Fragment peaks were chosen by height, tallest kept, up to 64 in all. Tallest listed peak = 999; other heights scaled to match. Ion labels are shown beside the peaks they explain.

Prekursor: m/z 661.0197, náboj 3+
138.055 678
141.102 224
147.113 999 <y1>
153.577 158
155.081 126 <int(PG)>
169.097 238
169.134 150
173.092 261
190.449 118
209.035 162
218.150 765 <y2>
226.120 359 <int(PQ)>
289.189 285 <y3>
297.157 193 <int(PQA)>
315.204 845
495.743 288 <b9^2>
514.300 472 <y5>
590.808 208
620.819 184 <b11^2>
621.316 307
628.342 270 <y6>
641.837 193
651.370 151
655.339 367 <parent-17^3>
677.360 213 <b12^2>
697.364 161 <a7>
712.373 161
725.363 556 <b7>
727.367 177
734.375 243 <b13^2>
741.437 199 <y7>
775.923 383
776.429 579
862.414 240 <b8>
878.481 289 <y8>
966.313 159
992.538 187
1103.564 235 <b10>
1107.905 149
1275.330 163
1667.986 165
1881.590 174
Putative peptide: (fo)-RTPGVGEHQLHINPQAAK, probability 45%; alternatively RT(fo)PGVGEHQLHINPQAAK, probability 5%; alternatively other, probability 50%
Too few site-determining ions to place the modification firmly.

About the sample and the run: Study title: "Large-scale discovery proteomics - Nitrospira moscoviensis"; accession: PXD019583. Organism: Nitrospira moscoviensis. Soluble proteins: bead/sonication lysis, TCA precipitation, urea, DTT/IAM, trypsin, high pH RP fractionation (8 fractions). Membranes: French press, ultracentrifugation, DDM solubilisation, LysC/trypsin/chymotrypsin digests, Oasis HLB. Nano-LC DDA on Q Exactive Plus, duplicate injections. Conditions of this sample: strain: M-1; genome: NZ_CP011801.1; material: cells; medium: NOB mineral salts medium with nitrite; setting: membrane bioreactor, steady state; extract: membrane protein fraction (DDM solubilised). Digestion of the proteins employed trypsin.